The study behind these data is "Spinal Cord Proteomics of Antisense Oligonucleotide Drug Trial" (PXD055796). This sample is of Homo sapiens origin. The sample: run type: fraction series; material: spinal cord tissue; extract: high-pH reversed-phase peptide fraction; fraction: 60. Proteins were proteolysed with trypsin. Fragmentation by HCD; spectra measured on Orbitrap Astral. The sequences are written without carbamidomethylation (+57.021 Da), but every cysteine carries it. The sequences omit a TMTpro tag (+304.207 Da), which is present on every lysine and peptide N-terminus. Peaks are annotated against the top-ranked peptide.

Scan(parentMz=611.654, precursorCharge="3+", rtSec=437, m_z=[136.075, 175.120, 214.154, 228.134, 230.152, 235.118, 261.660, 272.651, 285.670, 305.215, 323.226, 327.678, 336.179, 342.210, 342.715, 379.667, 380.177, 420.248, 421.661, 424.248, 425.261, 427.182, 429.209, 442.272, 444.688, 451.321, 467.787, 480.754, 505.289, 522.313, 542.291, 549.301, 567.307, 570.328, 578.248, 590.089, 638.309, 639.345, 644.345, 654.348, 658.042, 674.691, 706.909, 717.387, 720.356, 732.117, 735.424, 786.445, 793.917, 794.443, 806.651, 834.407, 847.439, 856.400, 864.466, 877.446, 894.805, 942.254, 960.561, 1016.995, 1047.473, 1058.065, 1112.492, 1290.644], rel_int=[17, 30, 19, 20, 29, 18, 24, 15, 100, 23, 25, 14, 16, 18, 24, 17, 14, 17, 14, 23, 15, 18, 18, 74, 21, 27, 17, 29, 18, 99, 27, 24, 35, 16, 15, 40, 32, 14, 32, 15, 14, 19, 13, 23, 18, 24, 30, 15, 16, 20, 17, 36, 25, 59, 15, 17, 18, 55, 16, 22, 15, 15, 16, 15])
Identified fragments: y1 175.120, y4(2+) 261.660, tag ion 305.215, y3 425.261, y4-NH3 505.289, y4 522.313, b2-H2O 549.301, b2 567.307, y6 735.424, y7-NH3 847.439, b5 856.400, y7 864.466
Rank 1: DFSSDLENVPHLR, 99%
Modified residues: only the fixed ones | Elemental formula: C74[13C]7H126N20[15N]2O26 | Calculated mass: 1831.9389 Da | Share of listed intensity explained: 25% | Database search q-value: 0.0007 | From protein: Prolargin (PRELP, P51888) | Protein positions: 341-353 | Species: Homo sapiens | Precursor neutral mass: 1831.940 Da | Order not shown by the fragments: D1-F2, S3-D5, N8-V9, H11-L12